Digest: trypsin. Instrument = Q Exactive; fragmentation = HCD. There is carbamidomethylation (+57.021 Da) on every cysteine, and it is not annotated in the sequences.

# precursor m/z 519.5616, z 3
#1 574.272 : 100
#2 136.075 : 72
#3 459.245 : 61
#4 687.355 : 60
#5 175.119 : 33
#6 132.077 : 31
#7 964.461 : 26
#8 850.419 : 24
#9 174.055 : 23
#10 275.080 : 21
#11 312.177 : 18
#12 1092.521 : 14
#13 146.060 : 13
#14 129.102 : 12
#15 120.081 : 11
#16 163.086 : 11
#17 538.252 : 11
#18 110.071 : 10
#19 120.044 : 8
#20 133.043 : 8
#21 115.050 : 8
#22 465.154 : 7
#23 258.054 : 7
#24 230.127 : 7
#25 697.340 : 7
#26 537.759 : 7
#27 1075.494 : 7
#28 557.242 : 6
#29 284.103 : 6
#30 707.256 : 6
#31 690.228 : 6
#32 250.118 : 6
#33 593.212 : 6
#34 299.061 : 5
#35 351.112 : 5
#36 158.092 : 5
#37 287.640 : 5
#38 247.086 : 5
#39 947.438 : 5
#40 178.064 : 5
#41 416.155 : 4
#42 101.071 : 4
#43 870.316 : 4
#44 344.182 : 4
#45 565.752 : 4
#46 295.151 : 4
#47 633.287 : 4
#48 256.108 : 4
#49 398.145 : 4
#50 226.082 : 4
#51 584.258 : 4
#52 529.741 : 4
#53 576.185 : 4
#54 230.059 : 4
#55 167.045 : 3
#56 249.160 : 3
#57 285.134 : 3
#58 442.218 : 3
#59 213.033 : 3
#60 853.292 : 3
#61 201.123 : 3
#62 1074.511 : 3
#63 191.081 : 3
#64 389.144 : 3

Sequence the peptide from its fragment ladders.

A neutral mass of 1555.663 Da follows from the precursor at m/z 519.5616 with charge 3+.

In the y series, reading runs from the C-terminus and begins at water plus a proton (19.018):
y1 175.119: +156.101 = R
y2 312.177: +137.058 = H
y3 459.245: +147.068 = F
y4 574.272: +115.027 = D
y5 687.355: +113.083 = L/I
y6 850.419: +163.064 = Y
y7 964.461: +114.042 = N
y8 1092.521: +128.060 = Q
From the final y ion to the full peptide (MH+): 464.15 = residues left unassigned

b ladder (N-terminus first), start = proton (1.007):
b2 275.080: +274.073 = a gap that may be C(+57.02) + N (this step gives no order)
b3 465.154: +190.074 = W(+3.99)
b4 593.212: +128.058 = Q
b5 707.256: +114.044 = N
b6 870.316: +163.060 = Y

So far the sequence reads [gap 274.073]W[+3.9949]QNYLDFHR, with masses in place of the unread parts. Leu and Ile weigh the same, so both are written L.

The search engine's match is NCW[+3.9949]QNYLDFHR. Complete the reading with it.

274.073: NC[+57.0215], 274.074 by calculation
Peptide mass: 1555.663 Da (calculated).

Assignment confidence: 0.90
Ion assignments:
175.119  y1 +R
312.177  y2 +H
459.245  y3 +F
230.127  y3++
574.272  y4 +D
287.640  y4++
687.355  y5 +L
344.182  y5++
850.419  y6 +Y
964.461  y7 +N
1092.521  y8 +Q
275.080  b2 +NC
465.154  b3 +W[+3.9949]
593.212  b4 +Q
707.256  b5 +N
870.316  b6 +Y
158.092  y1-NH3
295.151  y2-NH3
442.218  y3-NH3
557.242  y4-NH3
947.438  y7-NH3
1074.511  y8-H2O
1075.494  y8-NH3
537.759  y8-H2O++
538.252  y8-NH3++
633.287  y9-NH3++
258.054  b2-NH3
576.185  b4-NH3
690.228  b5-NH3
853.292  b6-NH3
247.086  a2
285.134  int FH
351.112  int CW[+3.9949]
101.071  Q immonium
110.071  H immonium
120.081  F immonium
133.043  C(cam) immonium
136.075  Y immonium